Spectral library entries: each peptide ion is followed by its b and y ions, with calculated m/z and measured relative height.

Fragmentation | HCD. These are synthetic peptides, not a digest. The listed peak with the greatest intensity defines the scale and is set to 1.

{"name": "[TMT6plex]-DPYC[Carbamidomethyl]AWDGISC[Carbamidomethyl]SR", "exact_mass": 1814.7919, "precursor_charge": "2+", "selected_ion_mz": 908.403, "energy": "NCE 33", "mzs": [345.197, 679.319, 1471.609, 1137.487, 836.381, 175.119, 765.344, 605.313, 794.346, 980.425, 509.214, 1051.463, 1194.509, 1211.493, 1022.460, 1307.593, 442.250, 736.308, 262.151, 422.182, 1374.557, 1394.625], "intensities": [1.00, 0.84, 0.35, 0.25, 0.14, 0.09, 0.09, 0.08, 0.07, 0.07, 0.06, 0.06, 0.06, 0.06, 0.05, 0.04, 0.03, 0.03, 0.02, 0.02, 0.02, 0.01], "ion": ["b1", "y6", "y12", "b7", "b5", "y1", "b4", "b3", "y7", "y8", "y4", "y9", "b8", "y10", "b6", "b9", "b2", "y12++", "y2", "y3", "y11", "b10"]}

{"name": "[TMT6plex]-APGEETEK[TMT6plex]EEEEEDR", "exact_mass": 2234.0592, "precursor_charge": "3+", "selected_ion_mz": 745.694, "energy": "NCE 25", "mzs": [1030.981, 967.937, 973.468, 175.119, 290.146, 301.207, 715.382, 844.425, 779.904, 908.946, 826.378, 419.188, 548.231, 646.812, 761.857, 943.457, 584.324, 713.367, 650.861, 677.274, 806.316], "intensities": [1.00, 0.73, 0.72, 0.48, 0.42, 0.37, 0.26, 0.26, 0.25, 0.22, 0.14, 0.13, 0.13, 0.12, 0.12, 0.11, 0.10, 0.10, 0.09, 0.08, 0.06], "ion": ["b14++", "y14++", "b13++", "y1", "y2", "b1", "b9++", "b11++", "b10++", "b12++", "y11++", "y3", "y4", "y8++", "y10++", "b7", "b4", "b5", "b8++", "y5", "y6"]}

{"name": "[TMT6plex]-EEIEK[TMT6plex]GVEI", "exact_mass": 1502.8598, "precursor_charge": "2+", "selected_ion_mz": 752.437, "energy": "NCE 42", "mzs": [488.255, 730.382, 359.213, 572.834, 601.339, 573.334, 544.324, 622.369, 774.492, 903.535, 686.890, 1016.619, 1145.661, 360.213], "intensities": [1.00, 0.53, 0.47, 0.45, 0.42, 0.36, 0.26, 0.23, 0.20, 0.20, 0.19, 0.09, 0.08, 0.04], "ion": ["b2", "b4", "b1", "b6++", "b3", "y8++", "b5++", "b7++", "y5", "y6", "b8++", "y7", "y8", "y3"]}

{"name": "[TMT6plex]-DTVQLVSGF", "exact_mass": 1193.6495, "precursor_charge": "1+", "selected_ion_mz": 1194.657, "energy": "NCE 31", "mzs": [673.372, 786.456, 885.524, 545.313, 446.245, 972.556, 345.197, 1029.578, 310.140], "intensities": [1.00, 0.87, 0.49, 0.34, 0.22, 0.15, 0.10, 0.06, 0.01], "ion": ["b4", "b5", "b6", "b3", "b2", "b7", "b1", "b8", "y3"]}

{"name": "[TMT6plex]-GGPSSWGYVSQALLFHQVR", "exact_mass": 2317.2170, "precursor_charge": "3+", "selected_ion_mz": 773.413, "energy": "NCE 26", "mzs": [686.373, 1021.494, 799.457, 858.431, 912.541, 1198.669, 983.578, 539.305, 599.838, 1120.562, 615.330, 175.119, 402.246, 1111.637, 1023.026, 456.774, 649.372, 400.232, 274.187, 1297.738, 1207.594, 528.298, 492.293, 343.690, 556.322], "intensities": [1.00, 0.89, 0.86, 0.85, 0.79, 0.79, 0.62, 0.58, 0.53, 0.47, 0.39, 0.36, 0.33, 0.29, 0.27, 0.24, 0.24, 0.20, 0.18, 0.18, 0.17, 0.12, 0.11, 0.09, 0.08], "ion": ["y5", "b8", "y6", "b7", "y7", "y10", "y8", "y4", "y10++", "b9", "b5", "y1", "y3", "y9", "b17++", "y7++", "y11++", "y6++", "y2", "y11", "b10", "b4", "y8++", "y5++", "y9++"]}

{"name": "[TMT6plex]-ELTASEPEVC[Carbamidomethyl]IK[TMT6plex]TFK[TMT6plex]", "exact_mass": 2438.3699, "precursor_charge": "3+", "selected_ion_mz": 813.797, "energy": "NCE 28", "mzs": [790.468, 860.456, 359.213, 677.420, 472.297, 627.886, 376.276, 984.547, 624.392, 573.345, 908.500, 898.505, 644.382, 1041.089, 491.328, 934.024, 547.871, 731.414, 523.344, 854.989, 981.650, 959.024, 1032.558, 1086.552, 1254.764, 1185.620, 1094.734, 1579.928], "intensities": [1.00, 0.47, 0.36, 0.34, 0.24, 0.22, 0.20, 0.19, 0.18, 0.17, 0.16, 0.15, 0.14, 0.14, 0.13, 0.13, 0.12, 0.11, 0.10, 0.09, 0.08, 0.07, 0.07, 0.07, 0.05, 0.03, 0.02, 0.02], "ion": ["y9++", "b6", "b1", "y7++", "b2", "y6++", "y1", "y13++", "y3", "b3", "b12++", "y11++", "b4", "y14++", "y4++", "y12++", "y5++", "b5", "y2", "y10++", "y4", "b13++", "b14++", "b8", "y6", "b9", "y5", "y9"]}